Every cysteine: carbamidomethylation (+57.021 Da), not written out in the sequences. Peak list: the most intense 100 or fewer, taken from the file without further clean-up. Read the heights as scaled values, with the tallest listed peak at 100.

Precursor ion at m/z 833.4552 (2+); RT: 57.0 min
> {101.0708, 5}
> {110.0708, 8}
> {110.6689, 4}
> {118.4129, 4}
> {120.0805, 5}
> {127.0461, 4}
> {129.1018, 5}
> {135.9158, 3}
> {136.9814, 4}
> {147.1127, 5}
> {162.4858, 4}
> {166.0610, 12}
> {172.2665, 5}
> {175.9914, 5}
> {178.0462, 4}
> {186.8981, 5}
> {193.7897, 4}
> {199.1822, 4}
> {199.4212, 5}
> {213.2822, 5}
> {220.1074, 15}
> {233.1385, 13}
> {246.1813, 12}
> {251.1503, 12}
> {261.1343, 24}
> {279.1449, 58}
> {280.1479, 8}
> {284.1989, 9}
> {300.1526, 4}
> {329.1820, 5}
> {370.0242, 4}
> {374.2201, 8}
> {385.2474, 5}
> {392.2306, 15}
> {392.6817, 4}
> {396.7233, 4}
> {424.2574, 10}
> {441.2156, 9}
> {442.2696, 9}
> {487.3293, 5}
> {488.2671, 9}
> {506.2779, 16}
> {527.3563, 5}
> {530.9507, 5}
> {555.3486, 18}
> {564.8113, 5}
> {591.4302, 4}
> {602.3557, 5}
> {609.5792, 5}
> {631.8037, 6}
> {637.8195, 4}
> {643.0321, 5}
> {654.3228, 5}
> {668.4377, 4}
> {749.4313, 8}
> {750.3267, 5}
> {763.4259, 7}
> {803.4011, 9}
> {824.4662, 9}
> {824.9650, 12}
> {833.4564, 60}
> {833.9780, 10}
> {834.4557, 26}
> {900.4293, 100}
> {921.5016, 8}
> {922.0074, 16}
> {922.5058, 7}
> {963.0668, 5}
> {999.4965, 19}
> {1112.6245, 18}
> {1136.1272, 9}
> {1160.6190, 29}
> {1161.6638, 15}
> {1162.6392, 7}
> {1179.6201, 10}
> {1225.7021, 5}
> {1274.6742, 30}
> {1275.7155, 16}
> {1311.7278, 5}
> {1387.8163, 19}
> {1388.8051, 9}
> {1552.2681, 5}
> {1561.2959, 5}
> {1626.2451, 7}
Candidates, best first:
* (ac)-VHINPNSLFDIQVK | 0.90
Modified residues: acetylation on the N-terminus; Calculated monoisotopic mass: 1664.8886 Da; Intensity explained: 36%; Backbone bonds with an ion: 8 of 13; Protein's organism: Homo sapiens; Observed mass: 1664.896 Da
Assigned peaks:
147.11  y1
246.18  y2
487.33  y4
602.36  y5
749.43  y6
1160.62  y10
1274.67  y11
279.14  b2
392.23  b3
506.28  b4
129.10  y1-18
261.13  b2-18
374.22  b3-18
488.27  b4-18
637.82  b11-18^2
251.15  a2
833.46  precursor^2
101.07  imm. Q
110.07  imm. H
120.08  imm. F
280.15  b2 iso1

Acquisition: This sample is of Homo sapiens origin. Enzymatic digestion was performed using trypsin. Dissociation method: HCD.